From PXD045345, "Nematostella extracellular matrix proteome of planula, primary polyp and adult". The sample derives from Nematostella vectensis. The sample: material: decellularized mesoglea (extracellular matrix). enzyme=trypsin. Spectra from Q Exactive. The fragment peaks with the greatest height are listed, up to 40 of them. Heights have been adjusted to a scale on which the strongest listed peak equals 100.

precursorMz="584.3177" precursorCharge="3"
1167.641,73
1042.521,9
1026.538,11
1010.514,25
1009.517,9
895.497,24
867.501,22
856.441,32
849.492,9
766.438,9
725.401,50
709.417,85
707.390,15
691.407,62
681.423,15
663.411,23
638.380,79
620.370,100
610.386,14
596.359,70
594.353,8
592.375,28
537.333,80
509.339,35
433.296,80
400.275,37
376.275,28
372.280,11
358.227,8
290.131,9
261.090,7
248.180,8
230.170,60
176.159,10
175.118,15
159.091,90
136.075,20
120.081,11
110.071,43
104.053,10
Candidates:
* [+229.1629]-GLHTAWMEYGK[+229.1629] (prob. 99%)
Elemental formula: C75[13C]8H125N17[15N]2O20S
Theoretical neutral mass: 1749.9278 Da
Precursor error: +2.0 ppm
Explained intensity: 82%
Backbone bonds with an ion: 9 of 10
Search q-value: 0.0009
Fragment ions:
Imm-M	104.053
Imm-H	110.071
Imm-Y	136.075
Imm-W	159.091
intact tag	230.170
int ME	261.090
a_2	372.280
y_1	376.275
b_2	400.275
y_2	433.296
a_3	509.339
b_3	537.333
y_3	596.359
a_4	610.386
b_4-H2O	620.370
b_4	638.380
a_5	681.423
b_5-H2O	691.407
y_4-H2O	707.390
b_5	709.417
y_4	725.401
y_5	856.441
a_6	867.501
b_6	895.497
b_7	1026.538
y_6	1042.521